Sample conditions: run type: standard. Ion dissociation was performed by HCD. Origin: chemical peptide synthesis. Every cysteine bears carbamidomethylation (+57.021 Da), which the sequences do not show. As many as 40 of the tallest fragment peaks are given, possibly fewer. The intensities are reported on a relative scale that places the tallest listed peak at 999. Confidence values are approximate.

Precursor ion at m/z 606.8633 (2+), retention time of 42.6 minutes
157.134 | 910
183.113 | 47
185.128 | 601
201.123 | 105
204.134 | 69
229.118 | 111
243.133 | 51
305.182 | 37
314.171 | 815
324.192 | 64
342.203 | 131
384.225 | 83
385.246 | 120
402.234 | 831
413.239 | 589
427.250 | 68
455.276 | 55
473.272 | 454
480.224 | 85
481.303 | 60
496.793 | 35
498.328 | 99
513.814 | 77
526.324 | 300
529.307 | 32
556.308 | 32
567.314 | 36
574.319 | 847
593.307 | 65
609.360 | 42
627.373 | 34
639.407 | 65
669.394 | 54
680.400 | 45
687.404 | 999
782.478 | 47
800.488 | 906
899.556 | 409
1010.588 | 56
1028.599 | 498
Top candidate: AIEVLLTAPTGK [0.99]
Molecular formula: C55H97N13O17 | Theoretical neutral mass: 1211.7125 Da | Mass error: -0.4 ppm | Share of listed intensity explained: 93% | Bond coverage: 9 of 11
Explained peaks: a2 = 157.134; b2 = 185.128; internal EV-CO = 201.123; y2 = 204.134; internal EV = 229.118; internal IE = 243.133; y3 = 305.182; b3 = 314.171; internal IEV-H2O = 324.192; internal IEV = 342.203; y4-H2O = 384.225; a4 = 385.246; y4 = 402.234; b4 = 413.239; y5 = 473.272; a5 = 498.328; b5 = 526.324; y6-H2O = 556.308; y6 = 574.319; b6 = 639.407; y7-H2O = 669.394; y7 = 687.404; y8-H2O = 782.478; y8 = 800.488; y9 = 899.556; y10-H2O = 1010.588; y10 = 1028.599